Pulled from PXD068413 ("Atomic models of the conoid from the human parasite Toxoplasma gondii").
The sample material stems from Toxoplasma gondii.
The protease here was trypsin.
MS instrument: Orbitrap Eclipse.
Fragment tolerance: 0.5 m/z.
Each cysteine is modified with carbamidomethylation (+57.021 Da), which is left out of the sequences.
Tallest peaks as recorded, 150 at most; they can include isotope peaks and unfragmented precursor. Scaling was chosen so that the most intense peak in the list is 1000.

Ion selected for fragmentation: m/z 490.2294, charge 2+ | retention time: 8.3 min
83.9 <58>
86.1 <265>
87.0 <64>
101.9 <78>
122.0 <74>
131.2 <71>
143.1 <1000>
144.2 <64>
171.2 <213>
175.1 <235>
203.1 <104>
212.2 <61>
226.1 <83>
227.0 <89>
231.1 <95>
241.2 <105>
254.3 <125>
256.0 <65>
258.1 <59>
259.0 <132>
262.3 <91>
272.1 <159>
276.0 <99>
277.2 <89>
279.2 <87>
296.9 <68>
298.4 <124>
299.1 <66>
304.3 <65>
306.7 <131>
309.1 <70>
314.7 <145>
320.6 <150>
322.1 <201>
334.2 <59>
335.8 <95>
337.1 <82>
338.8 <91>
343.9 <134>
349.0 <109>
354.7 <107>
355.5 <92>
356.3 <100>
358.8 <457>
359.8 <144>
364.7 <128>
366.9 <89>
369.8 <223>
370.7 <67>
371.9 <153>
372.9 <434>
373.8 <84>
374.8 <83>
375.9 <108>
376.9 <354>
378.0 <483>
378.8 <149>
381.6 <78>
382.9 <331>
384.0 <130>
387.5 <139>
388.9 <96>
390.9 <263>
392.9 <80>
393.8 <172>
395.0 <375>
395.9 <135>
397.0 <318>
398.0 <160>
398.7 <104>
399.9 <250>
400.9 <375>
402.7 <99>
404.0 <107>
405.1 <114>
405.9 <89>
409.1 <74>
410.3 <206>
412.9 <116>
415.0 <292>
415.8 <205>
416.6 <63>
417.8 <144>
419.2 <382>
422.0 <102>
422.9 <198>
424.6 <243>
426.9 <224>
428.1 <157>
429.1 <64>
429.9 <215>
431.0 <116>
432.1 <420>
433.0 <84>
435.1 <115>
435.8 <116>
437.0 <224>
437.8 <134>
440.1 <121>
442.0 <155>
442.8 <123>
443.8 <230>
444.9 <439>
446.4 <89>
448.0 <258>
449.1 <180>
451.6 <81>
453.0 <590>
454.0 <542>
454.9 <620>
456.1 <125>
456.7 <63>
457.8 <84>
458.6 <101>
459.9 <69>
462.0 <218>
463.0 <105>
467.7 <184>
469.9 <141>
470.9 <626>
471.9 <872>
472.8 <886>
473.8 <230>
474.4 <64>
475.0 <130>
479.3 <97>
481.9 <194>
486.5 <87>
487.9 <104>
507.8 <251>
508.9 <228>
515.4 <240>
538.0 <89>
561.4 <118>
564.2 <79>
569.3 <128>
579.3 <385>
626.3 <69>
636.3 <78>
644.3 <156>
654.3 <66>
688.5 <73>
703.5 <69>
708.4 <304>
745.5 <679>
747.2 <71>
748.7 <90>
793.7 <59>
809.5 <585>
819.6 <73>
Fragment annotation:
86.1: imm(L/I)
143.1: a2
171.2: b2
175.1: y1
272.1: b3
304.3: y2
432.1: y3
433.0: y3+i
579.3: y4
708.4: y5
809.5: y6
What it could be:
1. GLTEM[Oxidation]QER	99%
Precursor error: +0.2 ppm; Explained intensity: 14%; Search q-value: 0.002; Species: Toxoplasma gondii; Neutral mass: 978.444 Da